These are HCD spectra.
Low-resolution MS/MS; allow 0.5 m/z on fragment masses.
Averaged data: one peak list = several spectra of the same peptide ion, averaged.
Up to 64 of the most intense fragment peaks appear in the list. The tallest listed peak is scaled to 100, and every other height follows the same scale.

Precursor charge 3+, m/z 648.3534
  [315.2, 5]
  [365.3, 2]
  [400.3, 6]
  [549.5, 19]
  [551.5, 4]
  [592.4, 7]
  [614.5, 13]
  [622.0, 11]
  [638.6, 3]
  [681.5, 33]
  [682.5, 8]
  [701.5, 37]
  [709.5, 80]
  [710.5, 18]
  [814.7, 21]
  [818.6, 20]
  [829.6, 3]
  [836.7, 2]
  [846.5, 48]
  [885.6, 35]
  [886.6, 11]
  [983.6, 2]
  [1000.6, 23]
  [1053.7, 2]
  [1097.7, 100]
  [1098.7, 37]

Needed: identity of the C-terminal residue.
R, that is, arginine.

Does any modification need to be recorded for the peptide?
No, none.

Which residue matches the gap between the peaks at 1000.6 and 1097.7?
The observed gap, 97.1, agrees with the residue mass of proline (P), 97.1.

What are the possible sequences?
ARSPPTVHPDALSTLQPR
Probability: 0.99

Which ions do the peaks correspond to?
y10 = 1097.7, b7 = 709.5, b8 = 846.5, y6 = 701.5, y10 M+1 = 1098.7, y8 = 885.6, a7 = 681.5, y9 = 1000.6, y7 = 814.7, a8 = 818.6, y10(2+) = 549.5, b7 M+1 = 710.5, y5 = 614.5, b12(2+) = 622.0, y8 M+1 = 886.6, b6-18 = 592.4, y3 = 400.3, b3 = 315.2, b8-17 = 829.6, b16(2+) = 836.7, y9-17 = 983.6

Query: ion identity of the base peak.
m/z 1097.7 is y10: the last 10 residues (PDALSTLQPR), charge 1+.